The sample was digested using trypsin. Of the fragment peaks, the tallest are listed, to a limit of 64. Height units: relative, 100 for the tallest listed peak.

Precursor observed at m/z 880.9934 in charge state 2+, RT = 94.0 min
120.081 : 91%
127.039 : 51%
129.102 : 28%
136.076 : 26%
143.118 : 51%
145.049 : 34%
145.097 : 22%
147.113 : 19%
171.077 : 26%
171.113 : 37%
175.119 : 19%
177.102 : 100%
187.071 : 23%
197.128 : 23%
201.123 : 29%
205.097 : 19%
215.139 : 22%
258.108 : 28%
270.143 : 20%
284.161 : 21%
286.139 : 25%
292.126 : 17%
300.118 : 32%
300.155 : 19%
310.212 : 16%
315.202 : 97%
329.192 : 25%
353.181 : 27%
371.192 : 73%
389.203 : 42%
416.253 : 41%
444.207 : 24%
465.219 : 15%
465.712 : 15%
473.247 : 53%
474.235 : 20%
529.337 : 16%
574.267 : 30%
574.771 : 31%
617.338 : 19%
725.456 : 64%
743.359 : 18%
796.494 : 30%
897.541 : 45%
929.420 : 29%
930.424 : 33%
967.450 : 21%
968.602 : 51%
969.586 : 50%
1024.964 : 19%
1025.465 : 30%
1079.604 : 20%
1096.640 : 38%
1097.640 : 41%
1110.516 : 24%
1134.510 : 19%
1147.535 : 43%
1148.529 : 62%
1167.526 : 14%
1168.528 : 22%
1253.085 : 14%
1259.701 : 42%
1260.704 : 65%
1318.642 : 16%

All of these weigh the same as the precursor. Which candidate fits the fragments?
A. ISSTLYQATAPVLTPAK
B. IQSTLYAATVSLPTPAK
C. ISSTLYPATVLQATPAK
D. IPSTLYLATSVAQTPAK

Option A. Matched fragment ions of the b and y series: 11 for A, 3 for B, 7 for C and 3 for D.

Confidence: 99%
Fragment matches: {"y1+": 147.113, "y3+": 315.202, "y4+": 416.253, "y5+": 529.337, "y7+": 725.456, "y8+": 796.494, "y9+": 897.541, "y11+": 1096.640, "y12+": 1259.701, "b2+": 201.123, "b4+": 389.203, "y1-H2O+": 129.102, "y11-NH3+": 1079.604, "b3-H2O+": 270.143, "b4-H2O+": 371.192, "internal PVL": 310.212, "Y immonium": 136.076, "y11+ M+1": 1097.640}